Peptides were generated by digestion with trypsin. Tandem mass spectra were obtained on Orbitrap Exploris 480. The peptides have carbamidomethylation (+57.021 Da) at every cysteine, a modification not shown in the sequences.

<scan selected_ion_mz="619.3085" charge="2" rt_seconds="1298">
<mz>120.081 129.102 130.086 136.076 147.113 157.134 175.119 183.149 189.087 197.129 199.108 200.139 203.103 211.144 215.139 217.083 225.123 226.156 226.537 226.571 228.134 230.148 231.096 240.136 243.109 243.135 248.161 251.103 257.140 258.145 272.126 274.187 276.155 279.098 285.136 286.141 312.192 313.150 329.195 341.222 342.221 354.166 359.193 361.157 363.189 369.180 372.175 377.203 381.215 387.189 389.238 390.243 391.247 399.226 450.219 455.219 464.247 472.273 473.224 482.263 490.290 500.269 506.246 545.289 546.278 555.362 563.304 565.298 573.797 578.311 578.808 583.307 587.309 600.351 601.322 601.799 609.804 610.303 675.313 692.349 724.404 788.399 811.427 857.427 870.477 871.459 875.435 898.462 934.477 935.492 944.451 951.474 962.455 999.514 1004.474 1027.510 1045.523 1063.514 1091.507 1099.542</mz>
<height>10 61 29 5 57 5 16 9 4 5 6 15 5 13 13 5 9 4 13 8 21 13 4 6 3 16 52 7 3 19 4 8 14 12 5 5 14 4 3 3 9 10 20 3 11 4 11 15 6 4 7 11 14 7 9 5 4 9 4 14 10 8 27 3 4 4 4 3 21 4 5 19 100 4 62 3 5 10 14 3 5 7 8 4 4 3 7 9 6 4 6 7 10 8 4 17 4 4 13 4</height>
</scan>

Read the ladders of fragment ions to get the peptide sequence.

Since the precursor at m/z 619.3085 has charge 2+, its neutral mass is 1236.602 Da.

y series, reading in from the C-terminus, initial value water plus a proton (19.018):
y1 147.113: +128.095 = K
y2 276.155: +129.042 = E
y3 363.189: +87.034 = S
y4 450.219: +87.030 = S
y5 563.304: +113.085 = L/I
y6 692.349: +129.045 = E
y8 934.477: +242.128 = a gap that may be E + L/I, or K + N (this step gives no order)
Last y -> MH+ (whole peptide): 303.13 = a gap that may be M(+15.99) + R (this step gives no order)

The b-ion series, read from the N-terminus, with a start of 1.007 (one proton):
b ion 546.278: +545.271 = a gap, left open
b ion 675.313: +129.035 = E
b ion 788.399: +113.086 = L/I
b ion 875.435: +87.036 = S
b ion 962.455: +87.020 = S
b ion 1091.507: +129.052 = E
Interval from the last b ion to the full peptide (MH+ less H2O): 128.09 = K

Putting the steps together: [303.13 Da][242.128 Da]ELSSEK. This is not a full sequence. L = Leu or Ile.

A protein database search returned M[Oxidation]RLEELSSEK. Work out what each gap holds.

M[Oxidation]R weighs 303.137, for the gap of 303.13.
LE weighs 242.127, for the gap of 242.128.
Whole peptide: calculated 1236.602 Da, measured 1236.602.

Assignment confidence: confident
Explained peaks: 129.102 y1-H2O; 130.086 y1-NH3; 147.113 y1; 258.145 y2-H2O; 276.155 y2; 354.166 LEE-H2O internal; 363.189 y3; 372.175 LEE internal; 389.238 a3; 450.219 y4; 473.224 b8-NH3++; 545.289 y5-H2O; 546.278 b4; 563.304 y5; 587.309 parent-CH4SO++; 610.303 parent-H2O++; 675.313 b5; 692.349 y6; 724.404 b6-CH4SO; 788.399 b6; 811.427 b7-CH4SO; 857.427 b7-H2O; 875.435 b7; 898.462 b8-CH4SO; 934.477 y8; 944.451 b8-H2O; 962.455 b8; 1027.510 b9-CH4SO; 1063.514 a9; 1091.507 b9